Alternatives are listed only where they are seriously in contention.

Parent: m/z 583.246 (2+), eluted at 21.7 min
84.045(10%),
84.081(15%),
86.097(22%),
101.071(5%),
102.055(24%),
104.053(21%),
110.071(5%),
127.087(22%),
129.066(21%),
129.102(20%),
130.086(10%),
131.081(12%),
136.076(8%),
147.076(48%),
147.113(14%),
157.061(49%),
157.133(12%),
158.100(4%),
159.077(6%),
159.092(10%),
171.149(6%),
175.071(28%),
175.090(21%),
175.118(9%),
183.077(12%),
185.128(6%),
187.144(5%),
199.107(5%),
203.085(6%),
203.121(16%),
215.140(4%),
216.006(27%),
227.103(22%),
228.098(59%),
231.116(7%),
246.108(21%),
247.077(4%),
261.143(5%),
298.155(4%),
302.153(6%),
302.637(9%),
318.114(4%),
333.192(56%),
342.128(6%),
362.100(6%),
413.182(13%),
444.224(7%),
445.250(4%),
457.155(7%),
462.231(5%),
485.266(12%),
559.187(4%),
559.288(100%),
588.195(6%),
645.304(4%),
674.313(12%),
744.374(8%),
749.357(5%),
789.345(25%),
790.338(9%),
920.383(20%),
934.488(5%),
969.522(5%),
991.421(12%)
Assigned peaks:
147.113 y1 +K
333.192 y2 +W
462.231 y3 +E
559.288 y4 +P
674.313 y5 +D
789.345 y6 +D
920.383 y7 +M
991.421 y8 +A
175.071 b2 +SS
246.108 b3 +A
129.102 y1-H2O
130.086 y1-NH3
444.224 y3-H2O
157.061 b2-H2O
228.098 b3-H2O
147.076 a2
131.081 int. SA-CO
159.077 int. SA
175.090 int. AM-CO
199.107 int. PE-CO
203.085 int. AM
227.103 int. PE
247.077 int. MD
318.114 int. AMD
342.128 int. DPE
362.100 int. MDD
413.182 int. PEW
457.155 int. DDPE
84.045 E-H2O immonium
84.081 K-NH3 immonium
102.055 E immonium
104.053 M immonium
159.092 W immonium
Best candidate: SSAMDDPEWK - 99%
Chemical formula: C49H72N12O19S; Calculated mass: 1164.4757 Da; Bond coverage: 8 of 9; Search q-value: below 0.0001; Source protein: Gelsolin (EmuJ_000882300, A0A068Y9I0); Position in protein: 22-31

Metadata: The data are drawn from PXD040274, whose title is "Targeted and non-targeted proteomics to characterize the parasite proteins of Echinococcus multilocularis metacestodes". In terms of species, the sample is from Echinococcus multilocularis. The sample: material: metacestode vesicle tissue; method: nanoLC C18, Q Exactive, data-dependent label-free. The protease used was trypsin. Ion dissociation was performed by HCD.